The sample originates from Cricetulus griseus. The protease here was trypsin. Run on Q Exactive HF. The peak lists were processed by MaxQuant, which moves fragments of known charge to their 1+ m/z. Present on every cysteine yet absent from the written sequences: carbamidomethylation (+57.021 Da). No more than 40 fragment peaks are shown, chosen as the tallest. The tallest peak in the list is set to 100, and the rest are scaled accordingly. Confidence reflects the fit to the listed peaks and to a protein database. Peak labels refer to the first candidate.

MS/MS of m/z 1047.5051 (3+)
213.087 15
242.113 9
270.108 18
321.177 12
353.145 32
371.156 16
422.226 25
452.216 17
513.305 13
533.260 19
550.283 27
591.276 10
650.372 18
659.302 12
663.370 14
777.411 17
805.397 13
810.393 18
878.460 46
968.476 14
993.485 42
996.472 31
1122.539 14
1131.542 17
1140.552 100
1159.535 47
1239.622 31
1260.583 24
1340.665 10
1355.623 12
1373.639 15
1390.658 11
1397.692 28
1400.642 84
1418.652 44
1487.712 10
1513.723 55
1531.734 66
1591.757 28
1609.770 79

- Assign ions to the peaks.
  PD internal	213.087
PDG internal	270.108
y3	321.177
PDGT internal	371.156
y4	422.226
b5	513.305
y5-NH3	533.260
y5	550.283
b11++	659.302
y6	663.370
y7	777.411
b7	810.393
y8	878.460
a8	968.476
y9	993.485
b8	996.472
y10-H2O	1122.539
a9	1131.542
y10	1140.552
b9	1159.535
y11	1239.622
b10	1260.583
y12	1340.665
y24-NH3++	1355.623
a12	1390.658
y13	1397.692
b12-H2O	1400.642
b12	1418.652
b13-H2O	1513.723
b13	1531.734
y15-H2O	1591.757
y15	1609.770

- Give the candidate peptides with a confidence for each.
  KGDIVHCWYTGTLPDGTVFDTNIQTSSK
Confidence: 0.99

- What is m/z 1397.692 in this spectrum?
  m/z 1397.692: y13, the last 13 residues (GTVFDTNIQTSSK), charge 1+.

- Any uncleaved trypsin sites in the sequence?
  1, on the C-terminal side of K1.

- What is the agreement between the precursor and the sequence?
  A theoretical m/z of 1047.5046 puts the error at +0.4 ppm.

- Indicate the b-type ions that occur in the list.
  b5, b7, b8, b9, b10, b11, b12 and b13.